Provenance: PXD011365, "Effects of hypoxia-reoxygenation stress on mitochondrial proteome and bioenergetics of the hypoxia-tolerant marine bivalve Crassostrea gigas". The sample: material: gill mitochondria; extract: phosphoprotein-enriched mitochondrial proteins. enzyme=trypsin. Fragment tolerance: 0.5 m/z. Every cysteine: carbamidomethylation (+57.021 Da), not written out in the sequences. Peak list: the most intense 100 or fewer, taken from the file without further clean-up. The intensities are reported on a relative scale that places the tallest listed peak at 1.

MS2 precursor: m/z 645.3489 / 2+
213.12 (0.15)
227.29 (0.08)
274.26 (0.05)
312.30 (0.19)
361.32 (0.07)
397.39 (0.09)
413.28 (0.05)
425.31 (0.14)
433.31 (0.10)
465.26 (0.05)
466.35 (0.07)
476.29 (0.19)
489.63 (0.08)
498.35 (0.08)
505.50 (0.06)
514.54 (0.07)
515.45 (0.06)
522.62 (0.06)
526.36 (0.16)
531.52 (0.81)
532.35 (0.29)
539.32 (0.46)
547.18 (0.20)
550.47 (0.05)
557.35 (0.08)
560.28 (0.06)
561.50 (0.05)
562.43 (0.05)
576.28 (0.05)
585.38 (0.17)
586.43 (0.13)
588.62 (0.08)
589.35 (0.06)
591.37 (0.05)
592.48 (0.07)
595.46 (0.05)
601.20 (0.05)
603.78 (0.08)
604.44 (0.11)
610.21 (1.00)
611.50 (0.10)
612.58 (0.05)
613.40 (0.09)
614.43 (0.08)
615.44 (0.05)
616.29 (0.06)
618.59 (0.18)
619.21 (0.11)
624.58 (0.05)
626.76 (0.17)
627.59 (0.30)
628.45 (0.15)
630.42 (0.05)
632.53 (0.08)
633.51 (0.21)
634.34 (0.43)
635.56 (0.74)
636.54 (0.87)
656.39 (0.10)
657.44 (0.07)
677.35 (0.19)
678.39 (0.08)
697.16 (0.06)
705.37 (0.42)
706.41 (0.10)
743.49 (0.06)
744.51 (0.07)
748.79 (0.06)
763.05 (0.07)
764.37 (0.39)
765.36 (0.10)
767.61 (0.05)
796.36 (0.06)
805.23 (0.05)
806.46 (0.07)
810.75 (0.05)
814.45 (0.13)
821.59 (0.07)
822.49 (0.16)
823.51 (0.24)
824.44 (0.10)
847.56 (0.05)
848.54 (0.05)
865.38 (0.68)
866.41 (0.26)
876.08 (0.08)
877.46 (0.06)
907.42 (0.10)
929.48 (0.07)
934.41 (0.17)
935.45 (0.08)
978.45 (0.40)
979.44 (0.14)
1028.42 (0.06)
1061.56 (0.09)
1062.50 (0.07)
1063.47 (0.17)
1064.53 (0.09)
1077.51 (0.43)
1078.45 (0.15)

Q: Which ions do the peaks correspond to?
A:
- y2 +VR, 274.26
- y3 +S, 361.32
- y4 +D, 476.29
- y5 +A, 547.18
- y6 +S, 634.34
- y7 +A, 705.37
- y8 +C, 865.38
- y8++, 433.31
- y9 +L, 978.45
- y10 +V, 1077.51
- y10++, 539.32
- b2 +IV, 213.12
- b3 +V, 312.30
- b4 +L, 425.31
- b5 +C, 585.38
- b6 +A, 656.39
- b7 +S, 743.49
- b8 +A, 814.45
- b9 +D, 929.48
- y6-H2O, 616.29
- b8-H2O, 796.36
- a4, 397.39
- a5, 557.35
- p-H2O++, 636.54
- y7 M+1, 706.41
- y8 M+1, 866.41
- y9 M+1, 979.44
- y10 M+1, 1078.45

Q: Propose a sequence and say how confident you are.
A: IVVLCASADSVR
Est. probability: 99%

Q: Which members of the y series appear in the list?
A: y2, y3, y4, y5, y6, y7, y8, y9 and y10.

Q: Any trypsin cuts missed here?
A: Zero.

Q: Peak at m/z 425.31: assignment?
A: You are looking at b4 at m/z 425.31, which corresponds to the first 4 residues (IVVL), charge 1+.

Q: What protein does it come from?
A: Guanylate cyclase (CGI_10024000, K1QPS4), residues 229 to 240 (other genes whose proteins hold it: 1).